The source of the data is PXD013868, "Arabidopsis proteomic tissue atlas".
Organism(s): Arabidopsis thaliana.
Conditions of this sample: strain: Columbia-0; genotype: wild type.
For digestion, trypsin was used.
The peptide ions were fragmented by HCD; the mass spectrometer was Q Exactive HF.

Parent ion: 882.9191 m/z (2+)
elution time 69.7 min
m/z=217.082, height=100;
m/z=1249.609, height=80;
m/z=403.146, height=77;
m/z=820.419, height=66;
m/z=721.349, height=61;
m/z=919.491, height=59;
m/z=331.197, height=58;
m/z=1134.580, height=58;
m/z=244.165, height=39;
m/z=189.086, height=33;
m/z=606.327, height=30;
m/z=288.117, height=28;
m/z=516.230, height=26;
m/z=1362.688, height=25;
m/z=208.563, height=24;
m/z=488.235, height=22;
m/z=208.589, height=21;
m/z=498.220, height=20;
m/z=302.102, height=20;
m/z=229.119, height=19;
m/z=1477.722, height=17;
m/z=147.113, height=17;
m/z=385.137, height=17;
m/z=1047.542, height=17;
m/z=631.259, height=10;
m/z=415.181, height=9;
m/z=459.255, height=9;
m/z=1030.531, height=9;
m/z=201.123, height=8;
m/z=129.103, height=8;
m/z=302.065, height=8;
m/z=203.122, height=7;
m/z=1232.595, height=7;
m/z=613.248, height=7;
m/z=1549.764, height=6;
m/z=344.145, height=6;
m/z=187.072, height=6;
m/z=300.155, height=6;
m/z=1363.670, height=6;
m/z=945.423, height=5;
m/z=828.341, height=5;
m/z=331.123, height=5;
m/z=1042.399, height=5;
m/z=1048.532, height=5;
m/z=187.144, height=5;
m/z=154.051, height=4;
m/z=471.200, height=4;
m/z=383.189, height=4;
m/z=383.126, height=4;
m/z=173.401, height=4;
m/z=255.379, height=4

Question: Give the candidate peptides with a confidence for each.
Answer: SEADLDSQVVDFQSPK - confident

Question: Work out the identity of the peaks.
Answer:
147.113	y(1)
244.165	y(2)
331.197	y(3)
459.255	y(4)
606.327	y(5)
721.349	y(6)
820.419	y(7)
919.491	y(8)
1047.542	y(9)
1134.580	y(10)
1249.609	y(11)
1362.688	y(12)
1477.722	y(13)
217.082	b(2)
288.117	b(3)
403.146	b(4)
516.230	b(5)
631.259	b(6)
945.423	b(9)
129.103	y(1)-H2O
1030.531	y(9)-NH3
1232.595	y(11)-NH3
385.137	b(4)-H2O
498.220	b(5)-H2O
613.248	b(6)-H2O
828.341	b(8)-H2O
189.086	a(2)
488.235	a(5)
187.072	int AD
201.123	int DL-CO
229.119	int DL
300.155	int ADL
331.123	int DSQ
344.145	int DLD
415.181	int ADLD

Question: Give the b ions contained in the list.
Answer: b2, b3, b4, b5, b6 and b9.

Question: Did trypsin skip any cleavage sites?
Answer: The peptide contains none.

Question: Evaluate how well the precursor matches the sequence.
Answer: Theory gives m/z 882.9180; the error is then +1.3 ppm.